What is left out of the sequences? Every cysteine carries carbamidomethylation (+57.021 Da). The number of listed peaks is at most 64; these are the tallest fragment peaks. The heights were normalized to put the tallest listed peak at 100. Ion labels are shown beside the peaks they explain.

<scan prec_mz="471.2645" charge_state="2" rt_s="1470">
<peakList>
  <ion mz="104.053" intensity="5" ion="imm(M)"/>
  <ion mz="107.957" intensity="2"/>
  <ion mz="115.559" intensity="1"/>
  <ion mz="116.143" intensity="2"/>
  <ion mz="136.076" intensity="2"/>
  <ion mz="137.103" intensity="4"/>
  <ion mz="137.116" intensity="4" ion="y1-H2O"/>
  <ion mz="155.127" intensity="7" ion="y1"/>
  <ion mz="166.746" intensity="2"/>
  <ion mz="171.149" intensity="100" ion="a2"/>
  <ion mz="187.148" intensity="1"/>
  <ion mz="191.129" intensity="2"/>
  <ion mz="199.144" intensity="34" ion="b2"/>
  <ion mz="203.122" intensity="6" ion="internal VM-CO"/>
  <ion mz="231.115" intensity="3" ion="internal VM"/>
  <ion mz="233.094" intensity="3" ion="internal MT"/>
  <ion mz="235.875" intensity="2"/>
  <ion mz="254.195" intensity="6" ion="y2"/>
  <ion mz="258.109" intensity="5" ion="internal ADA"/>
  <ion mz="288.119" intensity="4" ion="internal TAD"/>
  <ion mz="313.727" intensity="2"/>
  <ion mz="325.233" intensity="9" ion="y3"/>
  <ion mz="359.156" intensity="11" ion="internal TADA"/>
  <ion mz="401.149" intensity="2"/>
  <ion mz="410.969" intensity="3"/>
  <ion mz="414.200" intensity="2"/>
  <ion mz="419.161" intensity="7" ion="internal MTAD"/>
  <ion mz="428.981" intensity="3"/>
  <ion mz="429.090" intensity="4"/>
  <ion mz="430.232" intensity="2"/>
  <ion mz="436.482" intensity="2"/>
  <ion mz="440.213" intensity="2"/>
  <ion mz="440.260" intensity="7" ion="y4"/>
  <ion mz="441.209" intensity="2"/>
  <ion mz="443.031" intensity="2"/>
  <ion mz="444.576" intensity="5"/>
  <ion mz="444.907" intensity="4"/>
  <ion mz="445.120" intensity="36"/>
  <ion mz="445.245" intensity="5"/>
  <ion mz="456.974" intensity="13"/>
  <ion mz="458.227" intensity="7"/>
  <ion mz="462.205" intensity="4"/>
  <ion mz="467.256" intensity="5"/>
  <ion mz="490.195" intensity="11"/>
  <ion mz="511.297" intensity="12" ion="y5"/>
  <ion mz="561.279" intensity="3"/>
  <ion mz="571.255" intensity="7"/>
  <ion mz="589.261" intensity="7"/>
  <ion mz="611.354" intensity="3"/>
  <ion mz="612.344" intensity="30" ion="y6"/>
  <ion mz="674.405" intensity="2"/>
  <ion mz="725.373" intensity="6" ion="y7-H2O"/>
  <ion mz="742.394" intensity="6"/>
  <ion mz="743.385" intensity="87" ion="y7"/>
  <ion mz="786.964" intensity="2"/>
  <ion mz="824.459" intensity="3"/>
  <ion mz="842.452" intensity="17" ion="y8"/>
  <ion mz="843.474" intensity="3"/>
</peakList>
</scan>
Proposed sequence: VVMTADAVK(+8) [99%]
Modified residues: a heavy SILAC label on K9; Calculated monoisotopic mass: 940.5143 Da; Error: +0.2 ppm; Cleavages seen: 8 of 8; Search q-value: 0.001; Neutral mass: 940.514 Da; Residues the ladder does not order: none

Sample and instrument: The sample comes from Escherichia coli. The study combines massively parallel reporter assays, DNA affinity chromatography with SILAC mass spectrometry, and information-theoretic modelling to dissect bacterial promoters in Escherichia coli. Promoter DNA regions, such as those of dgoR and purT, are used as baits to identify the transcription factors that bind them, with scrambled DNA as a control. Proteolytic enzyme: trypsin. The measurements used LTQ Orbitrap Elite as the mass spectrometer and HCD for fragmentation.